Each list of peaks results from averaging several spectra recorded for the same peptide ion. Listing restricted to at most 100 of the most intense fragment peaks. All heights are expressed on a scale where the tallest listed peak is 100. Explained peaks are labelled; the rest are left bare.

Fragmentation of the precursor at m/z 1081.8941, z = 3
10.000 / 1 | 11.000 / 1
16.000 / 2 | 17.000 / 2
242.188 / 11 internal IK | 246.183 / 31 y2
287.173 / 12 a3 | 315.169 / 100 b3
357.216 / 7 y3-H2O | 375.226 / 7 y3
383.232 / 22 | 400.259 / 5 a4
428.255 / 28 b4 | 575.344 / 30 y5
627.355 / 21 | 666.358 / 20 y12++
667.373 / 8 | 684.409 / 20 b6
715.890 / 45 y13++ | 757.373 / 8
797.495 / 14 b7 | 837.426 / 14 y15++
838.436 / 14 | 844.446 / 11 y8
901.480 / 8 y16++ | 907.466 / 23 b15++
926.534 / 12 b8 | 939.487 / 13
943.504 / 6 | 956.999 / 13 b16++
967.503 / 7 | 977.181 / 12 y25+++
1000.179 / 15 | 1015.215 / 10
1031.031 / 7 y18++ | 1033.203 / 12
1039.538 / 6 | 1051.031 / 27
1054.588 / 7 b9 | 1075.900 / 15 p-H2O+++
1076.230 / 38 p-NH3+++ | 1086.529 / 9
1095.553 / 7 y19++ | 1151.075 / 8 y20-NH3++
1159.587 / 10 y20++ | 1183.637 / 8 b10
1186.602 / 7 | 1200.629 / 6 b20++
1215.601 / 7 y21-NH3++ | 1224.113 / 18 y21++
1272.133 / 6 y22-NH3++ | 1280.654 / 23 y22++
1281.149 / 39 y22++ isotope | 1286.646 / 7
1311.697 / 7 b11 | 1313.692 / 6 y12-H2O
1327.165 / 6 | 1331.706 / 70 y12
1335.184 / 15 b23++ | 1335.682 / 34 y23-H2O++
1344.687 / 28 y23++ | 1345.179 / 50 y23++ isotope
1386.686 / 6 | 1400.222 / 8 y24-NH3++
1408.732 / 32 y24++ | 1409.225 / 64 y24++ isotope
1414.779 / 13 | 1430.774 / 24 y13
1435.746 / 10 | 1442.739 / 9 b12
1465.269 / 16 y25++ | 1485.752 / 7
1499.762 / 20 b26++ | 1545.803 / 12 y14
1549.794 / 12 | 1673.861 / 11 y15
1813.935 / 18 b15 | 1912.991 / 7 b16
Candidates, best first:
1. SNIIKQLEQEQMKQDVPSFRPGDTVEVK [near certain]
Modified residues: none
Formula: C140H231N39O47S
Taxon: Escherichia coli
Order taken from the database: S1-I3, P17-R20, P21-D23, T24-V25, V27-K28

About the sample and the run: The specimen is from Escherichia coli. MS/MS fragmentation: HCD.